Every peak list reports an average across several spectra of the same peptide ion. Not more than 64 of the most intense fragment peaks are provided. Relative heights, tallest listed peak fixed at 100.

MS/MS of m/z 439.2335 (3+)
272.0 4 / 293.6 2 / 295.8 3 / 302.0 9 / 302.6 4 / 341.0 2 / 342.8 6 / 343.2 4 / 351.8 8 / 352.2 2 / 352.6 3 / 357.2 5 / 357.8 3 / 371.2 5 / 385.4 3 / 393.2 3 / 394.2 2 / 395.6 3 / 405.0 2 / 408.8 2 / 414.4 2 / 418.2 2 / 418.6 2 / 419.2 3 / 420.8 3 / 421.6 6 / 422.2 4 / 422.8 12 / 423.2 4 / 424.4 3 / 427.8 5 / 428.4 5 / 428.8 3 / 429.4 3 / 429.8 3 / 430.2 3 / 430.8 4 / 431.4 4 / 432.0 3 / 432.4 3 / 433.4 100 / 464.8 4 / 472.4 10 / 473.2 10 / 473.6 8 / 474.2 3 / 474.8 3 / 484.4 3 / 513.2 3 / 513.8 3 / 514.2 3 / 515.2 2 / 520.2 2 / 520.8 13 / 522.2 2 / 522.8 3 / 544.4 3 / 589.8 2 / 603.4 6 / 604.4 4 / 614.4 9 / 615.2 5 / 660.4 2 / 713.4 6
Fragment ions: 433.4 = p-H2O+++; 422.8 = b7++; 473.2 = b8++; 472.4 = y4+; 302.0 = y5++; 614.4 = b5+; 713.4 = b6+; 603.4 = y5+; 371.2 = y3+; 418.2 = b3+
Matches:
1) KC[Carbamidomethyl]EPVVMTVPR | high, 99%
Explained intensity: 47%

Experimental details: The sample derives from Danio rerio. The spectra were recorded with CID fragmentation. Fragments were measured at unit resolution, so match them within 0.5 m/z.